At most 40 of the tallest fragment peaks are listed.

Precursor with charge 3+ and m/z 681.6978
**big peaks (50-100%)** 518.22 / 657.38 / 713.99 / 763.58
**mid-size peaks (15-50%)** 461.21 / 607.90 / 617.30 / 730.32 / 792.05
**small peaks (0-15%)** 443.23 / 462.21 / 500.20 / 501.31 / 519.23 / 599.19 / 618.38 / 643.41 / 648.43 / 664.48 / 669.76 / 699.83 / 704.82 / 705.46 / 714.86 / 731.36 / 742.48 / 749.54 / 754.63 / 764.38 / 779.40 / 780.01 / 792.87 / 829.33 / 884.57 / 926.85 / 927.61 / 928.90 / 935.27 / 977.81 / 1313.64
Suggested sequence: DAGIDASKIDEVVLVGGQTR
Reliability: very likely
Molecular formula: C86H147N25O32; Calculated monoisotopic mass: 2042.0644 Da; Error: +3.5 ppm; Share of listed intensity explained: 83%; Backbone bonds with an ion: 7 of 19; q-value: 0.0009; Precursor neutral mass: 2042.072 Da; Order not fixed by the main ion series: D1-A2, G3-V12, G17-Q18, T19-R20
Assigned peaks:
461.21,y4
518.22,y5
617.30,y6
829.33,y8
928.90,y18^2
607.90,b12^2
1313.64,b13
657.38,b13^2
713.99,b14^2
763.58,b15^2
792.05,b16^2
884.57,b18^2
443.23,y4-18
500.20,y5-18
648.43,b13-18^2
704.82,b14-18^2
730.32,y7 or a8
462.21,y4 13C
519.23,y5 13C
618.38,y6 13C

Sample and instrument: Sample: Granulicella sp. The sample: strain: WH15; genome: CP042596; material: cells (cytosolic protein extract); time: day 4 of growth; medium: PSYL5 medium. The protein sample was treated with trypsin for digestion. Fragmentation: CID; instrument: LTQ Orbitrap Velos. Low-resolution MS/MS; allow 0.5 m/z on fragment masses.